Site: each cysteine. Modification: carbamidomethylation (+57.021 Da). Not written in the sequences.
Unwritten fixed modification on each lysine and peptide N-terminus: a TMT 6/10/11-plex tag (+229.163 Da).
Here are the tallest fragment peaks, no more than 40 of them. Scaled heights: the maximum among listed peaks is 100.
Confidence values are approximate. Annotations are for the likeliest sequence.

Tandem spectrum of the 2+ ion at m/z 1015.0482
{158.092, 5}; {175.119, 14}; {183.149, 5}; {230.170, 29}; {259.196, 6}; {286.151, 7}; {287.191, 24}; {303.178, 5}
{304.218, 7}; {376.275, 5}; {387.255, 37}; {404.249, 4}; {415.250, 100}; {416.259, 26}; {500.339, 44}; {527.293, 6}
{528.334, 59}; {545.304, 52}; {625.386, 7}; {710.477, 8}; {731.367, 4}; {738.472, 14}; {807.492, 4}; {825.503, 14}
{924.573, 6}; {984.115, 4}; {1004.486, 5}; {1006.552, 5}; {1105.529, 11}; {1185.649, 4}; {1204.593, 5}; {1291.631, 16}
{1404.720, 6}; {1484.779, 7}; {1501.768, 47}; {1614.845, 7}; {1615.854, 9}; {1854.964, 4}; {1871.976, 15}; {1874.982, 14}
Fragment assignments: [(158.09, "y1-NH3+"), (175.12, "y1+"), (230.17, "intact tag"), (259.20, "a1+"), (286.15, "y3-NH3+"), (287.19, "b1+"), (303.18, "y3+"), (387.26, "a2+"), (415.25, "b2+"), (416.26, "y4+"), (500.34, "a3+"), (527.29, "y5-H2O+"), (528.33, "b3+"), (545.30, "y5+"), (625.39, "b4+"), (710.48, "a5+"), (731.37, "y7+"), (738.47, "b5+"), (807.49, "b6-H2O+"), (825.50, "b6+"), (924.57, "b7+"), (1004.49, "y9+"), (1105.53, "y10+"), (1185.65, "b9+"), (1204.59, "y11+"), (1291.63, "y12+"), (1404.72, "y13+"), (1501.77, "y14+"), (1614.85, "y15+"), (1615.85, "y15+ isotope")]
Sequences that fit:
- GQLPISVTCIADEIGAR | 99%
Calculated mass: 2028.0877 Da
Share of listed intensity explained: 89%
Bond coverage: 14 of 16
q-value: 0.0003
Order not fixed by the main ion series: A11-D12, G15-A16

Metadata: Sample source (organism): Homo sapiens. Recorded for this sample: material: lung tissue; clinical group: never-smoker lung adenocarcinoma without EGFR or ALK alteration; extract: tryptic peptides, high-pH reversed-phase fraction, global proteome; fraction: 22. Enzymatic digestion was performed using trypsin. Instrument used: Q Exactive. Fragmentation used: HCD.